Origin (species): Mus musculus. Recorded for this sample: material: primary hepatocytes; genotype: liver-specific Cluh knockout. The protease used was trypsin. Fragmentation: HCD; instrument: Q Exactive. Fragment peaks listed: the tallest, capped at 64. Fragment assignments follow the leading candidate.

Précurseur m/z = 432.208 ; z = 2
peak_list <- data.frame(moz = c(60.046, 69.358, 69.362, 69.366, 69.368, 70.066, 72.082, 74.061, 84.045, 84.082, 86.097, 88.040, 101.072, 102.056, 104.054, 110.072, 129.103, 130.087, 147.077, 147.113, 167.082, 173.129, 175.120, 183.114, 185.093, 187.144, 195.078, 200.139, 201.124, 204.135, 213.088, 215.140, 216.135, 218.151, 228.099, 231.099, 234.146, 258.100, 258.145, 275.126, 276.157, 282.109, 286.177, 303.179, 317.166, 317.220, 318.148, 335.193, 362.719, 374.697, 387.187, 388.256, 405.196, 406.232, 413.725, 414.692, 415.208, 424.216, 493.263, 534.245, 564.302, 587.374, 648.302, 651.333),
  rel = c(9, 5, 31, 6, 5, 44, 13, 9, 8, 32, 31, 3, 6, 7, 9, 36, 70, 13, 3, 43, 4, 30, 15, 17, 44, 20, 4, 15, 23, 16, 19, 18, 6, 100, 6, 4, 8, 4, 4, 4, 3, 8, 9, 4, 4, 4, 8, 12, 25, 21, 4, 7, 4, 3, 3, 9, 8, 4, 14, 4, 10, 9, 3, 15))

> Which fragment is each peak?
60.046: S immonium, 70.066: P immonium, 74.061: T immonium, 84.082: K-NH3 immonium, 88.040: a1, 129.103: y1-H2O, 130.087: y1-NH3, 147.113: y1, 185.093: a2, 195.078: b2-H2O, 213.088: b2, 216.135: y2-H2O, 234.146: y2, 282.109: b3-H2O, 317.166: y7-H2O++, 335.193: y3, 374.697: y8++, 406.232: y4, 493.263: y5, 564.302: y6, 651.333: y7

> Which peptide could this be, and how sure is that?
DPSASATSK
Match probability: 99%

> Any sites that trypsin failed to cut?
No, none.